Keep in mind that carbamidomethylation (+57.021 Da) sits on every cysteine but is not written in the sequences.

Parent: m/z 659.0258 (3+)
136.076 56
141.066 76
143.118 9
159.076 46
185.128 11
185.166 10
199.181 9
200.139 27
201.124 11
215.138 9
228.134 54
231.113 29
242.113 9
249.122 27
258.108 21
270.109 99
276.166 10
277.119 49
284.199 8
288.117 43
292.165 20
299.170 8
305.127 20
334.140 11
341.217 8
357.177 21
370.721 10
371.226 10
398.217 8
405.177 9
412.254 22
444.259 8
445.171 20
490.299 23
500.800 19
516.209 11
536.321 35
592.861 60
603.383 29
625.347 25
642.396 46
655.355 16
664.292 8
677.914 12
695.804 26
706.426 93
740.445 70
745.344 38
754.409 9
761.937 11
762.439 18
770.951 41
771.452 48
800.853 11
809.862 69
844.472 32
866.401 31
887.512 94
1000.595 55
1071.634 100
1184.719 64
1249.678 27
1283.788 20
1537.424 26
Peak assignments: 276.166 y2, 490.299 y4, 603.383 y5, 740.445 y6, 370.721 y6++, 887.512 y7, 444.259 y7++, 1000.595 y8, 500.800 y8++, 1071.634 y9, 536.321 y9++, 1184.719 y10, 592.861 y10++, 1283.788 y11, 642.396 y11++, 677.914 y12++, 706.426 y13++, 770.951 y14++, 844.472 y15++, 159.076 b2, 288.117 b3, 761.937 y14-H2O++, 762.439 y14-NH3++, 141.066 b2-H2O, 270.109 b3-H2O, 185.128 internal IA, 215.138 internal LT, 228.134 internal GAV, 249.122 internal EF-CO, 258.108 internal EGA, 277.119 internal EF, 284.199 internal AVI, 334.140 internal FEG, 341.217 internal GAVI, 357.177 internal EGAV, 398.217 internal LFH, 405.177 internal FEGA, 771.452 y14++ iso1
Matches:
1) GTEFEGAVIALFHLLTTR (99%)
Mass error: -1.0 ppm | Bond coverage: 14 of 17 | Source protein: Translocon Sec61/SecY plug domain-containing protein (PSYICH_LOCUS3357, A0A9P0CQ64) | Taxon: Psylliodes chrysocephalus | Order not fixed by the main ion series: G1-T2, L15-T16, T17-R18

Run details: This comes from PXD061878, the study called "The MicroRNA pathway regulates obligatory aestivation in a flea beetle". Derived from Psylliodes chrysocephalus. Sample details: material: whole body, adult females (pool of 4). Digestion enzyme: trypsin. Mass spectrometer Q Exactive, fragmentation HCD.